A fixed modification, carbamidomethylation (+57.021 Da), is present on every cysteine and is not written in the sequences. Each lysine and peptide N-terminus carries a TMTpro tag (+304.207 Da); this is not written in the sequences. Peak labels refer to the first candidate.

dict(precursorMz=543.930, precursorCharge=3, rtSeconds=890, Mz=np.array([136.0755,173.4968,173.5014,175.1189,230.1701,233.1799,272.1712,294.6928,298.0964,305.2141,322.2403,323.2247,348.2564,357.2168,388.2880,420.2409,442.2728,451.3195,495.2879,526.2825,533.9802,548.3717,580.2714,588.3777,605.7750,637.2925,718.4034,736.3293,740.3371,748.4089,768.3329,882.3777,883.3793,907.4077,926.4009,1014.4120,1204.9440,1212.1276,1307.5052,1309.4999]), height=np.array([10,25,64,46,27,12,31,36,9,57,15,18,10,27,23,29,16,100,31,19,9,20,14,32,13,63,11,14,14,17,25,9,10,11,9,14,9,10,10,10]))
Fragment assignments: 294.6928 is y2(2+) | 305.2141 is intact tag | 420.2409 is b1 | 451.3195 is y1 | 580.2714 is b2 | 588.3777 is y2 | 605.7750 is y7(2+) | 637.2925 is b3 | 740.3371 is a4 | 748.4089 is y3 | 768.3329 is b4 | 882.3777 is b5 | 883.3793 is b5 iso1
Sequence: DCGMNCHK
Assignment confidence: 0.99
Modifications: only the fixed ones
Backbone bonds with an ion: 7 of 7
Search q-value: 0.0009
Source protein: RAS guanyl-releasing protein 1 (Rasgrp1, Q9R1K8)
Location: 574-581
Species: Rattus norvegicus

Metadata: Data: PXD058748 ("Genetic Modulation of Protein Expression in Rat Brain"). Sampled organism(s): Rattus norvegicus. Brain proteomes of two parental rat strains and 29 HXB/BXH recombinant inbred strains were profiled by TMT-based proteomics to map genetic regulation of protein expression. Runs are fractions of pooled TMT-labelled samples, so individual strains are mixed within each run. The sample: material: whole brain. Proteins were subjected to digestion with trypsin. Peptides were fragmented with HCD and the spectra were recorded on Orbitrap Fusion.